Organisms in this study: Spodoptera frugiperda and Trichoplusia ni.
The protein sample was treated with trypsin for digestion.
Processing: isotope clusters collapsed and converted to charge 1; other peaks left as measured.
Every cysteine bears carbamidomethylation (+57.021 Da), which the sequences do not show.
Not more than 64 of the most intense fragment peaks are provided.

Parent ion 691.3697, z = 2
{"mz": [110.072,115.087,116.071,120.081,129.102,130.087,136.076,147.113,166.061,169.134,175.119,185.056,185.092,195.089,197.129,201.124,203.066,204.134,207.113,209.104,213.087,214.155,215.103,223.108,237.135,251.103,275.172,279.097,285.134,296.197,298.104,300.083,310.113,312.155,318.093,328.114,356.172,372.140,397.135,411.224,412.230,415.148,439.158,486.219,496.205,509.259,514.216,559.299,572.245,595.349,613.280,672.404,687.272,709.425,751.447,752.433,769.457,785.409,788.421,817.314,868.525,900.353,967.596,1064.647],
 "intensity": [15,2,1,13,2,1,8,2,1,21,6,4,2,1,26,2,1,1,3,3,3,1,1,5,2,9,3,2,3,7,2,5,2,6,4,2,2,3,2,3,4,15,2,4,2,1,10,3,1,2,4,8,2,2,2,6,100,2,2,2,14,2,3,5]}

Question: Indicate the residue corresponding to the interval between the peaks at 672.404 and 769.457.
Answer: The spacing comes out at 97.053. That corresponds to proline (P), residue mass 97.053.

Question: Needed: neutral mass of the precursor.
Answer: 1380.725 Da, calculated as (m/z − 1.00728) × 2.

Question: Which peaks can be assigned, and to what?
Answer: 769.457 = y7, 197.129 = int. PV, 169.134 = int. PV-CO, 415.148 = b4, 868.525 = y8, 514.216 = b5, 672.404 = y6, 296.197 = int. PVV, 175.119 = y1, 752.433 = y7-NH3, 312.155 = int. DPV, 1064.647 = y10, 300.083 = b3-H2O, 486.219 = a5, 613.280 = b6, 185.056 = b2-H2O, 318.093 = b3, 967.596 = y9, 213.087 = int. DP, 411.224 = int. DPVV, 751.447 = y7-H2O, 496.205 = b5-H2O, 397.135 = b4-H2O, 185.092 = int. PS, 595.349 = int. PPSSLI, 201.124 = int. SL, 203.066 = b2

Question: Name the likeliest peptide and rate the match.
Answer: DSDPVVPPSSLIR
Certainty: confident, 99%

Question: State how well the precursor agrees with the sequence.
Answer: The deviation from the calculated m/z of 691.3697 is 0.0 ppm.

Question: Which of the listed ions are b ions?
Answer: b2, b3, b4, b5 and b6.